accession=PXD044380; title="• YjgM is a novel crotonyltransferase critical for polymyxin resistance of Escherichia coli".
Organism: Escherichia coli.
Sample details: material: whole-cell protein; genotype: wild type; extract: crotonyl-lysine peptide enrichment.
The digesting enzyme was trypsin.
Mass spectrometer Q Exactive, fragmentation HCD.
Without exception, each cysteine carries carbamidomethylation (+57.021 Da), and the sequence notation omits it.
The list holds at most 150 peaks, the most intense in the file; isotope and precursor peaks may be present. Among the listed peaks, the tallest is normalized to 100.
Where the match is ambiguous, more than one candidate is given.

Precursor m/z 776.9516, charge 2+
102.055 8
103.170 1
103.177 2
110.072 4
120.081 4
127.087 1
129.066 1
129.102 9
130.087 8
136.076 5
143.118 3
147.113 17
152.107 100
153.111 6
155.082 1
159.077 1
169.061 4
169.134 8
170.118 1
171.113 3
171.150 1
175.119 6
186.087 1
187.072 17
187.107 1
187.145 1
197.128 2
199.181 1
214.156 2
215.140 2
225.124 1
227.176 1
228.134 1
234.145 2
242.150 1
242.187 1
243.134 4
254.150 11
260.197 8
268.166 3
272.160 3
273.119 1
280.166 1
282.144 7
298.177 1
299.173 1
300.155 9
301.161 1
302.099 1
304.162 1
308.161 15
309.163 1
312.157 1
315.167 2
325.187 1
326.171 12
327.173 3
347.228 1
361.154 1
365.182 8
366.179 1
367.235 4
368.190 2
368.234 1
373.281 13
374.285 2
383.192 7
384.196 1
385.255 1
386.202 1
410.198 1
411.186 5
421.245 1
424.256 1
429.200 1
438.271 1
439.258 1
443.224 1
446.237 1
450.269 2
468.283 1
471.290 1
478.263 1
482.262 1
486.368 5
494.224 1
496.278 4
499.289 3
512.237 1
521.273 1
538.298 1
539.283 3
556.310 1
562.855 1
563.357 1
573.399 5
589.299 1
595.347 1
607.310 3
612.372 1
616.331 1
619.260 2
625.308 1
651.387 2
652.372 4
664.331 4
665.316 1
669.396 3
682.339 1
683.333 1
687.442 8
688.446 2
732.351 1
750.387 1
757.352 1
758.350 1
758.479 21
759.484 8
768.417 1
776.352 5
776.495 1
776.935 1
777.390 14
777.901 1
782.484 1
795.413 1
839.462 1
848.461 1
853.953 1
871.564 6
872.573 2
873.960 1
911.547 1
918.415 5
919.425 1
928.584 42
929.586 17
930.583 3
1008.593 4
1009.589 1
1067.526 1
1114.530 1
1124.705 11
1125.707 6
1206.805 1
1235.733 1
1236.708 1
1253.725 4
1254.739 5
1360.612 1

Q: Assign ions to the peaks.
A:
- 102.055: a1
- 129.102: y1-H2O
- 130.087: y1-NH3
- 143.118: int. GI-CO
- 147.113: y1
- 159.077: a2
- 169.061: b2-H2O
- 171.113: int. GI
- 186.087: int. AN
- 187.072: b2
- 199.181: int. IL-CO
- 215.140: int. IE-CO
- 225.124: int. IE-H2O
- 227.176: int. IL
- 242.150: int. GIA
- 242.187: y2-H2O
- 243.134: int. IE
- 254.150: int. K(cr)G
- 260.197: y2
- 272.160: a3
- 273.119: int. ANS
- 282.144: b3-H2O
- 298.177: int. EK(cr)-CO
- 299.173: int. IAN
- 300.155: b3
- 301.161: b3 isotope
- 308.161: int. EK(cr)-H2O
- 309.163: int. EK(cr)-H2O isotope
- 315.167: int. NSI
- 326.171: int. EK(cr)
- 327.173: int. EK(cr) isotope
- 365.182: int. EK(cr)G-H2O
- 367.235: int. K(cr)GI
- 373.281: y3
- 374.285: y3 isotope
- 383.192: int. EK(cr)G
- 384.196: int. EK(cr)G isotope
- 386.202: int. IANS
- 411.186: b4-H2O
- 421.245: int. IEK(cr)-H2O
- 429.200: b4
- 438.271: int. K(cr)GIA
- 439.258: int. IEK(cr)
- 486.368: y4
- 496.278: int. GIEK(cr)
- 562.855: y10++
- 563.357: y10++ isotope
- 573.399: y5
- 607.310: b5-H2O
- 664.331: b6-H2O
- 665.316: b6-NH3
- 682.339: b6
- 687.442: y6
- 688.446: y6 isotope
- 758.479: y7
- 759.484: y7 isotope
- 871.564: y8
- 872.573: y8 isotope
- 928.584: y9
- 929.586: y9 isotope
- 930.583: y9 2nd isotope
- 1124.705: y10
- 1125.707: y10 isotope
- 1235.733: y11-H2O

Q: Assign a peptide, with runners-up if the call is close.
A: EGIEK(cr)GIANSILIK
Confidence: near certain, 99%
Alternatives: none close

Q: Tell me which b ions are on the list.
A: b2, b3, b4 and b6.